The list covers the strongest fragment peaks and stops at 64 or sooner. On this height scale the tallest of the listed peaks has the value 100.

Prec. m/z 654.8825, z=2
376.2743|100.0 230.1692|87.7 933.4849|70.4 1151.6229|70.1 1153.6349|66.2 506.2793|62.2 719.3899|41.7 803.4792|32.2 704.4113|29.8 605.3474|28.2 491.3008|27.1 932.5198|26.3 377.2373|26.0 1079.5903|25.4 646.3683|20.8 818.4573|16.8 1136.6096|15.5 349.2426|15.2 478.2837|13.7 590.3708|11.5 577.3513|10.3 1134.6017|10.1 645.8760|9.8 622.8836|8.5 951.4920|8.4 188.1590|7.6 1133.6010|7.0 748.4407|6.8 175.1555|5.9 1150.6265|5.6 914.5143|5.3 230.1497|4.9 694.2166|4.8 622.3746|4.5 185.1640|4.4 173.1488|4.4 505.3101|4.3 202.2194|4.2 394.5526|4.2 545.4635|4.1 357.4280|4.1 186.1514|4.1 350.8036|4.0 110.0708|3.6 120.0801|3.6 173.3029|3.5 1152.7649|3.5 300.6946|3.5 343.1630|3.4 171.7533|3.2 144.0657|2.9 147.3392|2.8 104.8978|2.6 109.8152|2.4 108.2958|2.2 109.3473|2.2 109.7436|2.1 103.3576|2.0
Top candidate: [TMT6plex]-FEVNVDK[TMT6plex]
ID confidence: 99%
Runners-up: none
Mods: a TMT 6/10/11-plex tag on the N-terminus and a TMT 6/10/11-plex tag on K7 | Molecular formula: C54[13C]8H99N11[15N]2O17 | Theoretical neutral mass: 1307.7491 Da | Precursor error: +1.0 ppm | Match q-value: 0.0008 | Protein match: Calponin-homology (CH) domain-containing protein (FLNB, A0ABI7YC43) | Residues: 343-349 | Taxon: Felis catus | Observed mass: 1307.750 Da | Order not shown by the fragments: none
Matched peaks:
  120.0801 imm F
  230.1692 tag ion
  343.1630 int EVN
  349.2426 a_1
  376.2743 y_1
  377.2373 b_1
  478.2837 a_2
  491.3008 y_2
  506.2793 b_2
  577.3513 a_3
  590.3708 y_3
  605.3474 b_3
  645.8760 prec-H2O++
  646.3683 prec-NH3++
  704.4113 y_4
  719.3899 b_4
  803.4792 y_5
  818.4573 b_5
  914.5143 y_6-H2O
  932.5198 y_6
  933.4849 b_6

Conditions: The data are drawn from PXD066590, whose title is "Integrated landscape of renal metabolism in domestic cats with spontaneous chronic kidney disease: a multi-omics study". Biological source: Felis catus. Sample conditions: material: kidney cortex. The protease used was trypsin. Instrument of acquisition: Orbitrap Fusion Lumos.